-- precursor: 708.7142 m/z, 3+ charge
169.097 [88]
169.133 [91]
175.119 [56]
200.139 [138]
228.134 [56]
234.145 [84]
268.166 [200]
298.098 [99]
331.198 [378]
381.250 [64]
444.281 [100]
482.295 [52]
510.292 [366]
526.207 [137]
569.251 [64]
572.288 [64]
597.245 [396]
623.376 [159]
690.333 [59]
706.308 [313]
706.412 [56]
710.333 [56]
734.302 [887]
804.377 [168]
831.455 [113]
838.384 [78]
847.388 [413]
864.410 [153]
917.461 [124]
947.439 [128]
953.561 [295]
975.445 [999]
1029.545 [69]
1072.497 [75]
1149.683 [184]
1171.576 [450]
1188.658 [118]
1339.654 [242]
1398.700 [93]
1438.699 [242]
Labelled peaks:
| m/z | ion |
|---|---|
| 975.445 | b8 |
| 734.302 | b6 |
| 1171.576 | b10 |
| 847.388 | b7 |
| 597.245 | b5 |
| 331.198 | y3 |
| 510.292 | int(PAVLE) |
| 706.308 | a6 |
| 953.561 | y9 |
| 1339.654 | b12 |
| 268.166 | int(VPA) |
| 1149.683 | y11 |
| 623.376 | int(PAVLEI) |
| 526.207 | b4 |
| 444.281 | y4 |
| 298.098 | b2 |
| 169.097 | int(PA) |
| 234.145 | y2 |
| 1072.497 | b9 |
| 569.251 | a5 |
| 381.250 | int(PAVL) |
Proposed sequence: HC(+57.02)IDAHLQPVPAVLEIPSK
Probability: 99%
Modifications: carbamidomethylation on C2
Elemental formula: C95H154N26O27S
Calculated mass: 2123.1197 Da
Intensity explained: 76%
Bond coverage: 12 of 18
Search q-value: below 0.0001

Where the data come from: Experimental condition: organism: Cuerna striata; material: spermatostyles (pooled from several males); extract: SDS-PAGE gel slice, in-gel tryptic digest; fraction: gel slice 4. Proteins were proteolysed with trypsin. Spectra were acquired on Orbitrap Fusion Lumos.